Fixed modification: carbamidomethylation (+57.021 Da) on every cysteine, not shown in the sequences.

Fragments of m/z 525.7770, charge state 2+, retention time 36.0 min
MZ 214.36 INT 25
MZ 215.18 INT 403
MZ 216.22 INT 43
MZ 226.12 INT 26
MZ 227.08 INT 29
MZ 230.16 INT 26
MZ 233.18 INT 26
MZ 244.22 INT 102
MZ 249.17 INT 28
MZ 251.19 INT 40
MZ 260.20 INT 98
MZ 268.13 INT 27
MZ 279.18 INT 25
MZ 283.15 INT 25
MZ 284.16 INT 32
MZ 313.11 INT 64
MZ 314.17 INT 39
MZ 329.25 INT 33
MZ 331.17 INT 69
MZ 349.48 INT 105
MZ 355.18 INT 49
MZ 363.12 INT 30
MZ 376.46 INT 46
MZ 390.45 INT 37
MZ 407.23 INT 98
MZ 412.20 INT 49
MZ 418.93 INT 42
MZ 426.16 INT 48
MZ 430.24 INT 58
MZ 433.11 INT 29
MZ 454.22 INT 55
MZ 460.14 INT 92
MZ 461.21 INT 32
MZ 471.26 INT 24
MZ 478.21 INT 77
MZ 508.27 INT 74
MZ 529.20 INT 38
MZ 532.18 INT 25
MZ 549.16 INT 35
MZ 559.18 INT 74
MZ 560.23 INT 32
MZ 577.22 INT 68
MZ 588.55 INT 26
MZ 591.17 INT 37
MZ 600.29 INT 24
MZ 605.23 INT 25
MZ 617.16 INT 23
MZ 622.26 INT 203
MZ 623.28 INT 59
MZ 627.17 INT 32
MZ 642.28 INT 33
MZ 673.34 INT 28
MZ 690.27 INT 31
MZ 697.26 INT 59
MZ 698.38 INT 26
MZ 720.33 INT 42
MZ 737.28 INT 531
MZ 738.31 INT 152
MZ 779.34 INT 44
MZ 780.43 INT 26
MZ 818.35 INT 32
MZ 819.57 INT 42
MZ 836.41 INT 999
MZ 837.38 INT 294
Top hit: DVVDNTFIK
Reliability: confident
Molecular formula: C47H75N11O16 | Theoretical neutral mass: 1049.5393 Da | Share of listed intensity explained: 57% | Backbone bonds with an ion: 6 of 8 | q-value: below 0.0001 | Source protein: Putative aliphatic sulfonates-binding protein (ssuA, P40400) | Location: 312-320 | Taxon: Bacillus subtilis | Observed mass: 1049.539 Da | Residues whose order the peaks leave open: D1-V2, I8-K9
Fragment assignments: b2 at 215.18, y2 at 260.20, y3 at 407.23, y4 at 508.27, y5 at 622.26, y5 isotope at 623.28, y6-NH3 at 720.33, y6 at 737.28, y6 isotope at 738.31, y7 at 836.41, y7 isotope at 837.38

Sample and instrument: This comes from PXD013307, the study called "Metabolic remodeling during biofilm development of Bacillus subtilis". Organism of origin: Bacillus subtilis subsp. subtilis NCIB 3610 = ATCC 6051 = DSM 10. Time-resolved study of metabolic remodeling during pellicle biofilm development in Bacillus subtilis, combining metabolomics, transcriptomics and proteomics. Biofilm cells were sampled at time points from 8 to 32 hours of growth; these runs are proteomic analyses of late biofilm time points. Conditions of this sample: strain: NCIB 3610; material: pellicle biofilm cells; time: 32 h. Proteins were cut into peptides with trypsin. The fragments were produced by HCD. MS2 resolution: low (0.5 m/z tolerance).